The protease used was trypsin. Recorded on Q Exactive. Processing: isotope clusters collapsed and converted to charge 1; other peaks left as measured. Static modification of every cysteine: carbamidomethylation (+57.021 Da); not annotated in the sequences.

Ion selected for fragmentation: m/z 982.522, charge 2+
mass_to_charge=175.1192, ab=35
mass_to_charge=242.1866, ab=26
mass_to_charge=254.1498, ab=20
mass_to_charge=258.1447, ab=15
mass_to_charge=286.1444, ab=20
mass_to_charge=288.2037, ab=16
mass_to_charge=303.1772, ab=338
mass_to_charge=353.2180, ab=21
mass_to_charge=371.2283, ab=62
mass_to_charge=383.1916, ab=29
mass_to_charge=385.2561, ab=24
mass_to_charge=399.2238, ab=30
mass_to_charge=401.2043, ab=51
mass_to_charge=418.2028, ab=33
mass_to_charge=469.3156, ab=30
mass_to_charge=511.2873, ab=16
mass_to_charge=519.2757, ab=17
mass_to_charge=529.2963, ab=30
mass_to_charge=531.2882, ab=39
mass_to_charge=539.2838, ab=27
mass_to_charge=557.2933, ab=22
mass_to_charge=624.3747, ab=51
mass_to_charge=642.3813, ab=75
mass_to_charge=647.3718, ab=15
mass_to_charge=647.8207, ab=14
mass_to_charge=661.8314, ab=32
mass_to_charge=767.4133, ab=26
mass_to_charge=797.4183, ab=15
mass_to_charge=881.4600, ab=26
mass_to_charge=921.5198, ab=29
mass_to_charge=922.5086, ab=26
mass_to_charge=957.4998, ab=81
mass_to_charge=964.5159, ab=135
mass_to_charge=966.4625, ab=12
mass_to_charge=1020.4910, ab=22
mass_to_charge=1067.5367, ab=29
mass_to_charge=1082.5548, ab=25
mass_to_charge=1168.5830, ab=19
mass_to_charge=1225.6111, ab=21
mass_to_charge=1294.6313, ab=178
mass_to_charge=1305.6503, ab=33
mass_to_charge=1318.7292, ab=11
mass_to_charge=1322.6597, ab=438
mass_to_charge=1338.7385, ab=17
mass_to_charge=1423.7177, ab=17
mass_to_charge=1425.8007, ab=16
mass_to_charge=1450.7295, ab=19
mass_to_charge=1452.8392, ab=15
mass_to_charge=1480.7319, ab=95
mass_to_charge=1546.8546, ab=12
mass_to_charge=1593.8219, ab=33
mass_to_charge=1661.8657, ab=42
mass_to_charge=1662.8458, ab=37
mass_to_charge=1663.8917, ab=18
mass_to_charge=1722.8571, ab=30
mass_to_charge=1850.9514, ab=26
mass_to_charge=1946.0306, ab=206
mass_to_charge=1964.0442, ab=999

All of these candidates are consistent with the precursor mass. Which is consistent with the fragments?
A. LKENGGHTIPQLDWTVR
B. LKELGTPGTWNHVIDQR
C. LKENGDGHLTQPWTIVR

B

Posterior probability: 0.99
Peak identities: 175.1192 y1, 242.1866 b2, 258.1447 int KE, 303.1772 y2, 353.2180 b3-H2O, 371.2283 b3, 401.2043 int ELGT, 418.2028 y3, 531.2882 y4, 624.3747 b6-H2O, 642.3813 b6, 661.8314 y11++, 767.4133 y6, 797.4183 y14++, 881.4600 y7, 1067.5367 y8, 1168.5830 y9, 1225.6111 y10, 1322.6597 y11, 1423.7177 y12, 1480.7319 y13, 1546.8546 b14, 1593.8219 y14, 1661.8657 b15, 1722.8571 y15, 1850.9514 y16, 1964.0442 precursor